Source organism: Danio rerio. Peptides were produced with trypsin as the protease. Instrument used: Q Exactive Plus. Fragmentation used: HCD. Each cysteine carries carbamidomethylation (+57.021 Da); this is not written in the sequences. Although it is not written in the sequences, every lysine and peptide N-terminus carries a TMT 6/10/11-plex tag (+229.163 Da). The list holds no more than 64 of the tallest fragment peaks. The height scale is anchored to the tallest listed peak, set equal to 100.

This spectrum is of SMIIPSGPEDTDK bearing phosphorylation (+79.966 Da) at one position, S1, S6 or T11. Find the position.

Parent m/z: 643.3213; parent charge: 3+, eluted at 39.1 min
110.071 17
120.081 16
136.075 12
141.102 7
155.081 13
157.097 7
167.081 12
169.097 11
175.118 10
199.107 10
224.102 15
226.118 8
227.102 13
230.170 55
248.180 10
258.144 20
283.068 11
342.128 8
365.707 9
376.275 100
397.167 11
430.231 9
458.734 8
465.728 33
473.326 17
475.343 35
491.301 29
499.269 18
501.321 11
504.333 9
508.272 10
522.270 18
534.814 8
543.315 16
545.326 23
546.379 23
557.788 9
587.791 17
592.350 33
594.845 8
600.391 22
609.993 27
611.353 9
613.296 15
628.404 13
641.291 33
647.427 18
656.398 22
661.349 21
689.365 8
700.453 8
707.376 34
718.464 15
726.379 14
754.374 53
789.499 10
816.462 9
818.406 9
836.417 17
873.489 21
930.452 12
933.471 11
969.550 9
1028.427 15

ion(s): y9²⁺ at 587.791, b3 at 641.291 and b4 at 754.374 | fits: S1 | does not fit: S6. The assignment to S1 agrees with b3 at 641.291, y4 at 707.376 and b4 at 754.374, while the assignment to T11 does not. Modified at S1: S[Phospho]MIIPSGPEDTDK.

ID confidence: 0.99
Fragment annotation: 230.170 whole tag; 342.128 internal-PED; 376.275 y1; 397.167 b1; 430.231 b2-H3PO4; 491.301 y2; 543.315 b3-H3PO4; 587.791 y9²⁺; 592.350 y3; 613.296 a3; 641.291 b3; 656.398 b4-H3PO4; 689.365 y4-H2O; 707.376 y4; 726.379 a4; 754.374 b4; 818.406 y5-H2O; 836.417 y5; 933.471 y6